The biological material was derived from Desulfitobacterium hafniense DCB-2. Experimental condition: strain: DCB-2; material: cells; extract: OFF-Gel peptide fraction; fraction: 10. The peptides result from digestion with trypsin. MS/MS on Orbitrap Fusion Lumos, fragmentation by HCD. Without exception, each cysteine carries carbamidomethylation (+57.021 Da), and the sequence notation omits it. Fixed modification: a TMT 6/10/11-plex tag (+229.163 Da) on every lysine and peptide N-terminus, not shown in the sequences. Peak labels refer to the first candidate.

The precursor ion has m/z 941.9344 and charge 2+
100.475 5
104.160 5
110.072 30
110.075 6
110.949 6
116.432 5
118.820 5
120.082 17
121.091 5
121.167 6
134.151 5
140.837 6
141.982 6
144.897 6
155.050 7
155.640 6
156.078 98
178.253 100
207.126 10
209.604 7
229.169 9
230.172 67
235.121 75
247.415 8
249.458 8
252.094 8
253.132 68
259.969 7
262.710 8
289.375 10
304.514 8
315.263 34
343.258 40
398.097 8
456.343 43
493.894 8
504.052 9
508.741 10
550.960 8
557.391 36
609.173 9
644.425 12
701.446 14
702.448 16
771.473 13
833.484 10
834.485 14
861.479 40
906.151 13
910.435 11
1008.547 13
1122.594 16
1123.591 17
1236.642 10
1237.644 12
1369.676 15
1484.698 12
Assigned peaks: 156.08 [y1]; 253.13 [y2]; 343.26 [b1]; 456.34 [b2]; 557.39 [b3]; 644.43 [b4]; 701.45 [b5]; 861.48 [b6]; 1008.55 [b7]; 1122.59 [b8]; 1236.64 [b9]; 235.12 [y2-H2O]; 315.26 [a1]; 833.48 [a6]; 110.07 [immonium H]; 120.08 [immonium F]; 230.17 [whole tag]; 1123.59 [b8 iso1]; 1237.64 [b9 iso1]
Best match: IITSGCFNNCSM(ox)PH
Chance of being right: 0.99
Other contenders: none close
PTMs: oxidation on M12 | Elemental formula: C75[13C]4H124N21[15N]O25S3 | Precursor mass error: +8.9 ppm | Matched intensity: 61% | Bond coverage: 11 of 13 | Protein match: Nitrite and sulphite reductase 4Fe-4S region (Dhaf_0868, B8FX45) | Position in protein: 259-272 | Observed mass: 1881.854 Da | Cleavage: one end was not made by the enzyme | Residues whose order the peaks leave open: C10-M12